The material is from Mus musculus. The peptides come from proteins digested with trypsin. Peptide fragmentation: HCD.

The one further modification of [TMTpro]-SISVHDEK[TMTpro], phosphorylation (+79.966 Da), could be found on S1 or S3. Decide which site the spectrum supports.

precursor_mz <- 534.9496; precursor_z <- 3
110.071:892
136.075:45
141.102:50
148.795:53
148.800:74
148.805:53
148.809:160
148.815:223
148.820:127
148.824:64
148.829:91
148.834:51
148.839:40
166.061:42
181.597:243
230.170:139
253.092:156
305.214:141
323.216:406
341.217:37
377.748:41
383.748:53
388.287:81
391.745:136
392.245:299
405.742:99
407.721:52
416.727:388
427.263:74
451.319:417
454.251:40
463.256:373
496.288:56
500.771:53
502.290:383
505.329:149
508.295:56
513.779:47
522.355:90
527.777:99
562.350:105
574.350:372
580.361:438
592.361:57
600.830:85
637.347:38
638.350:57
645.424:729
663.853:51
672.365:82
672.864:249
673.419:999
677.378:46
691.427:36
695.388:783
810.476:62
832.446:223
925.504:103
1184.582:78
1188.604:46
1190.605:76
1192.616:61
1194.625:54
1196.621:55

Agreement with b1 at 392.245 and b2 at 505.329 is found for S3 but not for S1. Assigned site S3: [TMTpro]-SIS[Phospho]VHDEK[TMTpro].

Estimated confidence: 99%
Peak assignments:
imm(H) 110.071
internal-HD 253.092
intact tag 305.214
b1 392.245
b5-98^2+ 405.742
y4-18^2+ 407.721
y4^2+ 416.727
y1 451.319
b6-98^2+ 463.256
y6-98^2+ 500.771
precursor-98^3+ 502.290
b2 505.329
b7-98^2+ 527.777
y2-18 562.350
b3-98 574.350
y2 580.361
b4-98 673.419
y3-18 677.378
y3 695.388
b5-98 810.476
y4 832.446
b6-98 925.504